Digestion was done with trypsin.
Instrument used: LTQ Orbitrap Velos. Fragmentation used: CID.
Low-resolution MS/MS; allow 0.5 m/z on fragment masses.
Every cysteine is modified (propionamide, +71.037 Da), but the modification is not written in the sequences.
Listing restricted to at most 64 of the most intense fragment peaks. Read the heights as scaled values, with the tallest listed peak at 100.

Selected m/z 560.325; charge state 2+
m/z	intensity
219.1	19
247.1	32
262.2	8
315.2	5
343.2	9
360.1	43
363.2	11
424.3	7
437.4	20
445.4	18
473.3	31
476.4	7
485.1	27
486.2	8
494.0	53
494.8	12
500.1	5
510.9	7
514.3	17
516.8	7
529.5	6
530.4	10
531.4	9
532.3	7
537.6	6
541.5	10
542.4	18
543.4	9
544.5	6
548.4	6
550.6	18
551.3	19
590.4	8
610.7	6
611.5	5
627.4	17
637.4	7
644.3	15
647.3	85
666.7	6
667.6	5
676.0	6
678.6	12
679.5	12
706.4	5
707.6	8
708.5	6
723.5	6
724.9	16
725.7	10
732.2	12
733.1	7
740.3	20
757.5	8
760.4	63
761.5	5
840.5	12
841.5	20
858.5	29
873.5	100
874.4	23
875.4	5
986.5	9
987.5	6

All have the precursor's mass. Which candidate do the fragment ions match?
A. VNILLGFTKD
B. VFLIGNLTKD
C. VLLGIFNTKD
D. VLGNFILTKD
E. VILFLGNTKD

VFLIGNLTKD, listed as B. How many b and y ions match? 8 for A, 18 for B, 7 for C, 10 for D and 9 for E.

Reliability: very high
Assigned peaks:
| m/z | ion |
|---|---|
| 219.1 | a_2 |
| 247.1 | b_2 |
| 262.2 | y_2 |
| 360.1 | b_3 |
| 363.2 | y_3 |
| 437.4 | y_8++ |
| 445.4 | a_4 |
| 473.3 | b_4 |
| 476.4 | y_4 |
| 494.0 | b_9++ |
| 510.9 | y_9++ |
| 530.4 | b_5 |
| 551.3 | parent-H2O++ |
| 590.4 | y_5 |
| 627.4 | b_6-NH3 |
| 644.3 | b_6 |
| 647.3 | y_6 |
| 757.5 | b_7 |
| 760.4 | y_7 |
| 761.5 | y_7 iso1 |
| 840.5 | b_8-H2O |
| 841.5 | b_8-NH3 |
| 858.5 | b_8 |
| 873.5 | y_8 |
| 874.4 | y_8 iso1 |
| 986.5 | b_9 |
| 987.5 | b_9 iso1 |